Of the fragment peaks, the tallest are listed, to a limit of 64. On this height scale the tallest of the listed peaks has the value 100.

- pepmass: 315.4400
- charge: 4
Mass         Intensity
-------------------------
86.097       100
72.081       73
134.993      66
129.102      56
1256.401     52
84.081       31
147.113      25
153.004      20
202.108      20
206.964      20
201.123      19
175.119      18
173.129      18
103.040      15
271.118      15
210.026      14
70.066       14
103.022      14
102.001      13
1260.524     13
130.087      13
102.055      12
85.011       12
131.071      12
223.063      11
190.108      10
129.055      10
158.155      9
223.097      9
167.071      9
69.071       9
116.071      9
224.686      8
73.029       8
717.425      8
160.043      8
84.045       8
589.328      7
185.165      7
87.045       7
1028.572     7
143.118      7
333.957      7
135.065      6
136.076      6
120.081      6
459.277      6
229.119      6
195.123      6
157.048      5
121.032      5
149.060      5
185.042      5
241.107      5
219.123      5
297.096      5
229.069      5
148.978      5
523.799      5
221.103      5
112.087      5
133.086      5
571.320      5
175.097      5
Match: IVETVKAENKK [secure, 99%]
Modifications: none
Calculated monoisotopic mass: 1257.7293 Da
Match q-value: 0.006
Organism: Saccharomyces cerevisiae
Residues the ladder does not order: I1-V2, T4-V5, A7-K10
Labelled peaks:
72.08: Imm-V
84.05: Imm-E-H2O
84.08: Imm-K-NH3
86.10: Imm-L/I
102.06: Imm-E
129.10: y1-H2O
130.09: y1-NH3
147.11: y1
185.17: a2
459.28: y8 2+
523.80: y9 2+
571.32: y5-H2O
589.33: y5
717.43: y6
1028.57: y9-H2O

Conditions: Organisms in this study: Chlamydomonas reinhardtii and Saccharomyces cerevisiae. Conditions of this sample: material: cell lysate; medium: full medium with 2% glucose; extract: GFP-Trap co-immunoprecipitation, on-bead tryptic digest. Enzyme: trypsin. What were the spectra measured on? Q Exactive HF. Charge deconvolution was applied to those fragments whose charge was readable.